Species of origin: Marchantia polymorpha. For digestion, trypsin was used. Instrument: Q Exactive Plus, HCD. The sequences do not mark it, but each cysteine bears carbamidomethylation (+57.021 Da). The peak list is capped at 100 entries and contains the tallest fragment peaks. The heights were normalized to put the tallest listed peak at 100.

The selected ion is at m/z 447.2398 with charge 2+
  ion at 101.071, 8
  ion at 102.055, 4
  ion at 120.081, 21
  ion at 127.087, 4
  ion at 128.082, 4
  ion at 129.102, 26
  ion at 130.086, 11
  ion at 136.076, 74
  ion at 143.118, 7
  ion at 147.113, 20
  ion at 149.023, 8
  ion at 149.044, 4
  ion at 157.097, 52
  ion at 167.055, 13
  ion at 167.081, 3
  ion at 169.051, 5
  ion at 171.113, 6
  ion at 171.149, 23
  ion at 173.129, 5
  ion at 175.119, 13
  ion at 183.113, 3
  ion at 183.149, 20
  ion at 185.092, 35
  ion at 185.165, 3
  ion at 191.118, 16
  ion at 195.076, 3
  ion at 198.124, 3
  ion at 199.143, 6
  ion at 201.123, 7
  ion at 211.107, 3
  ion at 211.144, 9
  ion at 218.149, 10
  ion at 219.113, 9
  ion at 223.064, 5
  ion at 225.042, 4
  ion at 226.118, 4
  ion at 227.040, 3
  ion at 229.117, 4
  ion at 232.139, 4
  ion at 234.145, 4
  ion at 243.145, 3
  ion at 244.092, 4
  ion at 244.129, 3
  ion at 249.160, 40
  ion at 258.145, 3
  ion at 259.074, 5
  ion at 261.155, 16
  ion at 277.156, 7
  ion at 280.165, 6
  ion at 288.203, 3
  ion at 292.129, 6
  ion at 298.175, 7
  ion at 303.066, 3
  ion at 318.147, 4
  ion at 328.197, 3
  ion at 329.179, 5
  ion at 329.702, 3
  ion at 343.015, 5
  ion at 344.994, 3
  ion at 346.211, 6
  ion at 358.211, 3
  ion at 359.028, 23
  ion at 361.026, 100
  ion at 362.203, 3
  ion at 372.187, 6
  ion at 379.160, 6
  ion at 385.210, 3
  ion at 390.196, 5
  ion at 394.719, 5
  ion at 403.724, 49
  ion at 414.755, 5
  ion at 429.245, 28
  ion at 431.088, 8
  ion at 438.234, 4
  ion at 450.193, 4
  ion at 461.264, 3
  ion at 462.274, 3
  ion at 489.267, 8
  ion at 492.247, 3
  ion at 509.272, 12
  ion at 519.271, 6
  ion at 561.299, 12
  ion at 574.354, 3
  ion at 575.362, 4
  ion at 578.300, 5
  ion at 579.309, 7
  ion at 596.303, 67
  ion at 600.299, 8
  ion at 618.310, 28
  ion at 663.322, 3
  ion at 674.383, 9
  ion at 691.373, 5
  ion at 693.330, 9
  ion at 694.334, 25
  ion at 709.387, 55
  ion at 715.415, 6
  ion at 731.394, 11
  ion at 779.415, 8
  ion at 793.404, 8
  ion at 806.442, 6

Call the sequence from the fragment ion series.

A precursor at m/z 447.2398 with charge 2+ means a neutral mass of 892.465 Da.

From a start of water plus a proton (19.018), the y ions read from the C-terminal end:
y1 147.113: +128.095 = K
y2 218.149: +71.036 = A
y3 346.211: +128.062 = Q
y4 509.272: +163.061 = Y
y5 596.303: +87.031 = S
y6 709.387: +113.084 = L/I
y7 806.442: +97.055 = P
Spacing between the final y ion and MH+: 87.03 = S

b ions read from the N-terminal end; the starting point is a proton (1.007):
b2 185.092: +184.085 = perhaps P + S (order unknown)
b3 298.175: +113.083 = L/I
b4 385.210: +87.035 = S

The sequence assigned to this spectrum is SPLSYQAK, and its computed mass is 892.465 Da. Note that the steps do not separate L from I.

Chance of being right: 0.99
Peak identities: y_1+ 147.11, y_2+ 218.15, y_3+ 346.21, y_4+ 509.27, y_5+ 596.30, y_6+ 709.39, y_7+ 806.44, y_7++ 403.72, b_2+ 185.09, b_3+ 298.18, b_4+ 385.21, y_1-H2O+ 129.10, y_1-NH3+ 130.09, y_2-NH3+ 201.12, y_3-H2O+ 328.20, y_3-NH3+ 329.18, y_4-NH3+ 492.25, y_6-H2O+ 691.37, y_7-H2O++ 394.72, b_2-H2O+ 167.08, b_3-H2O+ 280.17, a_2+ 157.10, parent-H2O++ 438.23, internal SYQ 379.16, immonium Q 101.07, immonium Y 136.08